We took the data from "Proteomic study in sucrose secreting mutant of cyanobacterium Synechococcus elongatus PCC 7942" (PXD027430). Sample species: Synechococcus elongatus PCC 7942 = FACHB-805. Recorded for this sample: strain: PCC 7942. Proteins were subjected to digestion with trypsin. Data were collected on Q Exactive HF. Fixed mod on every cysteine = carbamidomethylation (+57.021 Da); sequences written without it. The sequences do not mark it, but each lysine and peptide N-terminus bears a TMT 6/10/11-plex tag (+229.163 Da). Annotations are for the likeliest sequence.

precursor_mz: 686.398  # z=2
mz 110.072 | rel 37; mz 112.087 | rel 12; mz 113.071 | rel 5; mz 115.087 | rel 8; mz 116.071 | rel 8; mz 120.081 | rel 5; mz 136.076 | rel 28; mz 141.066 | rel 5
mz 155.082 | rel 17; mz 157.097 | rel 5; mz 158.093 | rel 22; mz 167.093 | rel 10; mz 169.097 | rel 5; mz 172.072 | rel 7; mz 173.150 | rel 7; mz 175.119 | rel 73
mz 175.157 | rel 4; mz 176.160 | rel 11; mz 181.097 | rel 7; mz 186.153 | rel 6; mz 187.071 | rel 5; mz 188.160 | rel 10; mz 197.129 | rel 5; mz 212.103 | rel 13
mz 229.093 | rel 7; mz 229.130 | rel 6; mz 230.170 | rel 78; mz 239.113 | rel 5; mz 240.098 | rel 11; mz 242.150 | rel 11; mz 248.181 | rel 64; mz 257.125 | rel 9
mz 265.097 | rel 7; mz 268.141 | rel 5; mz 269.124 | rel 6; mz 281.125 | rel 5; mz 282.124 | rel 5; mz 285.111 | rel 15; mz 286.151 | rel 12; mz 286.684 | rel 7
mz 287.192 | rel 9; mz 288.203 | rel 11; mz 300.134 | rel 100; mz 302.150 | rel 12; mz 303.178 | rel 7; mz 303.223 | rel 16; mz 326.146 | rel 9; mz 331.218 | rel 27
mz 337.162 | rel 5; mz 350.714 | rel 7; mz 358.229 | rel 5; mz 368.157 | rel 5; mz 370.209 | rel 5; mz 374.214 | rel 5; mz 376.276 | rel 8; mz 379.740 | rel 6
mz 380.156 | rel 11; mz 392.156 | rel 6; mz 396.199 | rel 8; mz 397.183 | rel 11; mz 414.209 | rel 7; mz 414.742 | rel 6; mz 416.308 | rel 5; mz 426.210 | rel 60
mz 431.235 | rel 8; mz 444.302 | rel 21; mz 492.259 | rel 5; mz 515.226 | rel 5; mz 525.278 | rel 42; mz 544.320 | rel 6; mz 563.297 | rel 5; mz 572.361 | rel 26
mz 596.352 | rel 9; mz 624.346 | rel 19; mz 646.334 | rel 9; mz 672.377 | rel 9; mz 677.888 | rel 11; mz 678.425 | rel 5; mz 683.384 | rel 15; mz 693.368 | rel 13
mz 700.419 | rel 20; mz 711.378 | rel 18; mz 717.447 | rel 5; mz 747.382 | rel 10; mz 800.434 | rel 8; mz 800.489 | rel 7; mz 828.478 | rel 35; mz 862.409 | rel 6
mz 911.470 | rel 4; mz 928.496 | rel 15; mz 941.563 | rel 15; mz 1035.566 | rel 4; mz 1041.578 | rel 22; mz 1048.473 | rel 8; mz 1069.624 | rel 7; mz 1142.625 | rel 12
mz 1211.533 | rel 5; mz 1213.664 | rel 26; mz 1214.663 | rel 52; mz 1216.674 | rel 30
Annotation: 175.12 y1, 303.18 y2, 431.24 y3, 544.32 y4, 672.38 y5, 800.43 y6, 928.50 y7, 1041.58 y8, 331.22 b1, 444.30 b2, 572.36 b3, 700.42 b4, 828.48 b5, 941.56 b6, 1069.62 b7, 158.09 y1-NH3, 286.15 y2-NH3, 414.21 y3-NH3, 911.47 y7-NH3, 303.22 a1, 416.31 a2, 677.89 prec-NH3(2+), 370.21 internal LQQ, 112.09 imm(R-NH3), 230.17 intact tag
Best hit: TLQQQIQQR [high]
Mods: only the fixed ones
Molecular formula: C55[13C]4H103N18[15N]O18
Explained intensity: 33%
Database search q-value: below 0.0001
Stretches of unproven order: none